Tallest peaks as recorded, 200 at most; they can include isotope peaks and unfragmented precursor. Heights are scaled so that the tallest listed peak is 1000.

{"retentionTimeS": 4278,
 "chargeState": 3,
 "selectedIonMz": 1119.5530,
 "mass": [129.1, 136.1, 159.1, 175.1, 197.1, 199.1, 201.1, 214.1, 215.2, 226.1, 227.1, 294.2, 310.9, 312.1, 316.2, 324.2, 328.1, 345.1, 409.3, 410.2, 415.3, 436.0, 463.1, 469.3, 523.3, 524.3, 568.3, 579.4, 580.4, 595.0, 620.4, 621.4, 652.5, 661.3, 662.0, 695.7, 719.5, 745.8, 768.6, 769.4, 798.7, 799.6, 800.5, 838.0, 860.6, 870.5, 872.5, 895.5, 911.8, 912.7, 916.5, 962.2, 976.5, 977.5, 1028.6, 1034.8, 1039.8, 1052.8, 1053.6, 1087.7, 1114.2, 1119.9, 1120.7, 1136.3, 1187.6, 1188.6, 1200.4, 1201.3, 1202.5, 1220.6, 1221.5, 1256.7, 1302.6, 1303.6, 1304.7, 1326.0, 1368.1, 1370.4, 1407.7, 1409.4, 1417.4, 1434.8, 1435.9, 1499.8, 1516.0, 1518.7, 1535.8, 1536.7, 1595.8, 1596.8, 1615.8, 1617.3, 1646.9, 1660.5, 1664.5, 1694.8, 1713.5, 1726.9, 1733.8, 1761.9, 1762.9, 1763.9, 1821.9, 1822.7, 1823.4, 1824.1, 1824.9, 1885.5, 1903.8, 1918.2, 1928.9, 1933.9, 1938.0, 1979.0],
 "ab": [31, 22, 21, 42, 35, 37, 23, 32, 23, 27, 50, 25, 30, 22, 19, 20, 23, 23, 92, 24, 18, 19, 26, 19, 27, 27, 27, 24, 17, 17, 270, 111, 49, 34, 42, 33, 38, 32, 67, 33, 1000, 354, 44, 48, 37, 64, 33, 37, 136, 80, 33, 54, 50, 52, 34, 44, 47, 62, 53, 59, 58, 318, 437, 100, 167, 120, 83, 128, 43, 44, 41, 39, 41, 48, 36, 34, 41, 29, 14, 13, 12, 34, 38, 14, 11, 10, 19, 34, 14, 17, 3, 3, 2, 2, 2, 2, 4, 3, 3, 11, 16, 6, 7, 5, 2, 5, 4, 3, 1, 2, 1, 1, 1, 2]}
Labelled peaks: y1 175.1 | y5 523.3 | y6 620.4 | y6^2 310.9 | y7 719.5 | y9 976.5 | y11 1187.6 | y12 1302.6 | y15 1595.8 | y15^2 798.7 | y17 1821.9 | y17^2 911.8 | y18^2 962.2 | y22^2 1200.4 | b2 214.1 | b3 345.1 | b10 1220.6 | b11^2 661.3 | b12 1434.8 | b13^2 768.6 | b15 1761.9 | y4-NH3 409.3 | b2-NH3 197.1 | b3-NH3 328.1 | b11-H2O 1303.6 | b15-H2O^2 872.5 | y4-NH3+i 410.2 | y6+i 621.4 | y11+i 1188.6 | b10+i 1221.5 | b12+i 1435.9 | y15+i 1596.8
Suggested sequence: VNMISREQFDTLTPEPPVDPNQEVPPGPPR
P(correct): 99%
Formula: C147H230N40O48S | Monoisotopic mass: 3355.6507 Da | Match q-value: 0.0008 | Source protein: La-related protein 1 (Larp1, Q6ZQ58) | Protein positions: 689-718 | Neutral mass: 3355.637 Da | Order not shown by the fragments: V1-N2, I4-Q8, F9-D10, P14-E15, P16-V18, P20-N21, Q22-E23, P26-P29

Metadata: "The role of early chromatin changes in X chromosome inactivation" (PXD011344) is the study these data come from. The sample is from Mus musculus. Digestion: trypsin. Mass spectrometer Orbitrap Fusion, fragmentation HCD. Expect fragment mass errors of up to 0.5 m/z.